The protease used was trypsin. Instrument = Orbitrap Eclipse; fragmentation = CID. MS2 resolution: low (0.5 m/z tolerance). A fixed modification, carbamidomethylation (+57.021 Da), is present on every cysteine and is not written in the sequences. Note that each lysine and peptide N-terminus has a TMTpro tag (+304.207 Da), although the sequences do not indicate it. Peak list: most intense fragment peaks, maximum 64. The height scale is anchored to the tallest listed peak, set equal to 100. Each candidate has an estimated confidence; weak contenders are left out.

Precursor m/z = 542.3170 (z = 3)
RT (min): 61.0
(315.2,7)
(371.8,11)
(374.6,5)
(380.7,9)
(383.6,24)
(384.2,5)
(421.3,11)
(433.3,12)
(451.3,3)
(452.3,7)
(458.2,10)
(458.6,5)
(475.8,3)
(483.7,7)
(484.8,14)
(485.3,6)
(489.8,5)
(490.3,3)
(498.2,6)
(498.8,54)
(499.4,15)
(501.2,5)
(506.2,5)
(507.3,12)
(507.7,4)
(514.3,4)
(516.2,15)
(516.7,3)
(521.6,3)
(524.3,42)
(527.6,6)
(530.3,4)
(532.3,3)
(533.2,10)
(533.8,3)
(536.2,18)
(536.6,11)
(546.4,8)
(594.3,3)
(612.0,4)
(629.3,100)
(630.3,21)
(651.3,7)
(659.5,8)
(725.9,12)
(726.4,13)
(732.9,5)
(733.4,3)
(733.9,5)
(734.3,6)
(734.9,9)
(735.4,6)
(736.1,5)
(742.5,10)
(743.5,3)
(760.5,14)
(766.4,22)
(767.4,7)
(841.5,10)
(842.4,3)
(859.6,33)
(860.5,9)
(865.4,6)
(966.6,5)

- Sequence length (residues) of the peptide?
  It has 11 residues.

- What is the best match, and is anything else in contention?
  QLLTVHPEVER - 0.99

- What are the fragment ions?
  315.2  y5++
380.7  b4++
383.6  y6++
421.3  b5-H2O++
433.3  b1 or y7++
483.7  y8++
498.8  b6++
514.3  y4-H2O
532.3  y4
536.6  parent-H2O+++
546.4  b2
612.0  b8++
629.3  y5
630.3  y5 M+1
659.5  b3
725.9  b10++
742.5  b4-H2O
760.5  b4
766.4  y6
767.4  y6 M+1
859.6  b5
860.5  b5 M+1
865.4  y7
966.6  y8

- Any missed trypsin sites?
  None were missed.